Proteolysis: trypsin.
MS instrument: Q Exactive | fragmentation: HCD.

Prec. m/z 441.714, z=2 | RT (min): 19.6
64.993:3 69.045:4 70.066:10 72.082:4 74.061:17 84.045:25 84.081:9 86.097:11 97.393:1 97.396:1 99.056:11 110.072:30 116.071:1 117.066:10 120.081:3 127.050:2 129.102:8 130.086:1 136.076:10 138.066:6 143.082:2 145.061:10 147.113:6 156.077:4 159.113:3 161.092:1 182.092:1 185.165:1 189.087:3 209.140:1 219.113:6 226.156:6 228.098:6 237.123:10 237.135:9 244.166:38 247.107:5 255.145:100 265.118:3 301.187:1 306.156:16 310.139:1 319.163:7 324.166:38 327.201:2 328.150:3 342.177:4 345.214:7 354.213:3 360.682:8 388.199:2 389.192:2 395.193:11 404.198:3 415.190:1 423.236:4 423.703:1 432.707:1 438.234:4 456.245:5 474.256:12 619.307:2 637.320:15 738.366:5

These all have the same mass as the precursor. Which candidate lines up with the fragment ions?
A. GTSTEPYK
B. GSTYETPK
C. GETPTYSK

Candidate B. Matched b and y ions per candidate: 3 for A, 8 for B and 1 for C.

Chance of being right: 0.99
Peak annotations:
70.066,Imm-P
74.061,Imm-T
84.045,Imm-E-H2O
84.081,Imm-K-NH3
117.066,a(2)
127.050,b(2)-H2O
129.102,y(1)-H2O
130.086,y(1)-NH3
136.076,Imm-Y
145.061,b(2)
147.113,y(1)
226.156,y(2)-H2O
228.098,b(3)-H2O
244.166,y(2)
310.139,internal-ETP-H2O
319.163,y(5)++
327.201,y(3)-H2O
328.150,internal-ETP
345.214,y(3)
360.682,y(6)-H2O++
404.198,y(7)-H2O++
432.707,prec-H2O++
456.245,y(4)-H2O
474.256,y(4)
619.307,y(5)-H2O
637.320,y(5)
738.366,y(6)